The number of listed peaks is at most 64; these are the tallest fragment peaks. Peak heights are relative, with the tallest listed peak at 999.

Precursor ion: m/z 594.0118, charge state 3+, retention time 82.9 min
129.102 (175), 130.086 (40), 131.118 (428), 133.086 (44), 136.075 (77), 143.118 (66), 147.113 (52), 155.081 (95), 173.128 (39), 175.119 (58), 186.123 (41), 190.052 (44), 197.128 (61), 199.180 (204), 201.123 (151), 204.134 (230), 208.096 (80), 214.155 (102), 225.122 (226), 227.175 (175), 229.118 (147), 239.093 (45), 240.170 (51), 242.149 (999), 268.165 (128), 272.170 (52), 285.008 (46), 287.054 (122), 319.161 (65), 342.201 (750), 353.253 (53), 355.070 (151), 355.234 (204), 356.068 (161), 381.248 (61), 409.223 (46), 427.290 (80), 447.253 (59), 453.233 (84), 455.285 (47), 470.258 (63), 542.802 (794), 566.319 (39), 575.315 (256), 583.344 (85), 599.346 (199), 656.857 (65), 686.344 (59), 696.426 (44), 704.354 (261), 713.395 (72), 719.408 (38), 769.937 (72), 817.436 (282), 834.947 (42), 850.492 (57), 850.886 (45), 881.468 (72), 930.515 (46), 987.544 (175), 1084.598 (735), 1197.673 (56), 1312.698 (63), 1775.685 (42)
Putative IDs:
1) IQLLDLPGIIEGAKDGK (99%)
Modified residues: none
Chemical formula: C80H138N20O25
Calculated monoisotopic mass: 1779.0142 Da
Protein match: Developmentally-regulated GTP-binding protein 1 (DRG1, Q9Y295)
Precursor neutral mass: 1779.014 Da
Order not fixed by the main ion series: I1-Q2, G12-A13
Peak annotations: 129.102 -> y1-H2O, 130.086 -> y1-NH3, 147.113 -> y1, 155.081 -> PG internal, 186.123 -> y2-H2O, 199.180 -> LL-CO internal, 201.123 -> LD-CO internal, 204.134 -> y2, 214.155 -> a2, 225.122 -> b2-NH3, 227.175 -> LL internal, 229.118 -> LD internal, 242.149 -> b2, 268.165 -> LPG internal, 319.161 -> y3, 342.201 -> LLD internal, 355.234 -> b3, 381.248 -> LPGI internal, 409.223 -> y8(2+), 447.253 -> y4, 455.285 -> LLDL internal, 470.258 -> QLLD internal, 542.802 -> y11(2+), 566.319 -> b5-NH3, 575.315 -> y6, 583.344 -> b5, 599.346 -> y12(2+), 656.857 -> y13(2+), 686.344 -> y7-H2O, 696.426 -> b6, 704.354 -> y7, 713.395 -> y14(2+), 769.937 -> y15(2+), 817.436 -> y8, 850.492 -> b8, 930.515 -> y9, 987.544 -> y10, 1084.598 -> y11, 1197.673 -> y12, 1312.698 -> y13

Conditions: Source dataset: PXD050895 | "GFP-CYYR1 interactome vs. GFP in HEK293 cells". Material from Homo sapiens was analysed. Sample details: strain: HEK293; material: cell lysate; extract: GFP-Trap affinity pull-down. Cleavage enzyme: trypsin. Recorded with HCD fragmentation (instrument: Q Exactive HF-X).